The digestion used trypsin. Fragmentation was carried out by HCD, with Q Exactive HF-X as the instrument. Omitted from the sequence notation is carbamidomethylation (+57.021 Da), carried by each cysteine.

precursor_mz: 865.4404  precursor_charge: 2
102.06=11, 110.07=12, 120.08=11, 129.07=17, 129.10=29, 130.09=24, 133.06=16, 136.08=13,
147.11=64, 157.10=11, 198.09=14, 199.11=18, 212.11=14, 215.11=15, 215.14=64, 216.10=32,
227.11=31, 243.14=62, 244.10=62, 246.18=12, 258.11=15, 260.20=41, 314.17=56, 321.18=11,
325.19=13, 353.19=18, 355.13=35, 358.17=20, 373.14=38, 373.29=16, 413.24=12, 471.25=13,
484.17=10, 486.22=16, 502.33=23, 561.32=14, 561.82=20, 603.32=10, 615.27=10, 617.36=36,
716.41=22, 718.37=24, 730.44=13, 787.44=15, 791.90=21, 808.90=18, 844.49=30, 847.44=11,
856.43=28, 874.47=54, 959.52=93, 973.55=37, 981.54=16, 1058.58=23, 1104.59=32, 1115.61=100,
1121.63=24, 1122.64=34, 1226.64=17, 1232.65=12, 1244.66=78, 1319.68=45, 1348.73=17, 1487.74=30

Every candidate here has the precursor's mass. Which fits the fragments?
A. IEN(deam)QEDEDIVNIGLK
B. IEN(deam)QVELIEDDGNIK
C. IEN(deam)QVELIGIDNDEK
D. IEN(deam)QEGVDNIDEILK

IEN(deam)QEGVDNIDEILK, candidate D.

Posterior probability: 99%
What each peak is: Imm-E at 102.06 | y1-H2O at 129.10 | y1-NH3 at 130.09 | y1 at 147.11 | int(GV) at 157.10 | int(VD) at 215.11 | a2 at 215.14 | int(N(deam)Q-CO) at 216.10 | b2 at 243.14 | int(N(deam)Q) at 244.10 | int(QE) at 258.11 | y2 at 260.20 | int(EN(deam)Q-H2O) at 355.13 | b3 at 358.17 | int(EN(deam)Q) at 373.14 | y3 at 373.29 | int(IDEI) at 471.25 | b4 at 486.22 | y4 at 502.33 | b5 at 615.27 | y5 at 617.36 | y6 at 730.44 | y14++ at 808.90 | y7 at 844.49 | y8 at 959.52 | y9 at 1058.58 | y10 at 1115.61 | y11-H2O at 1226.64 | y11 at 1244.66 | y13 at 1487.74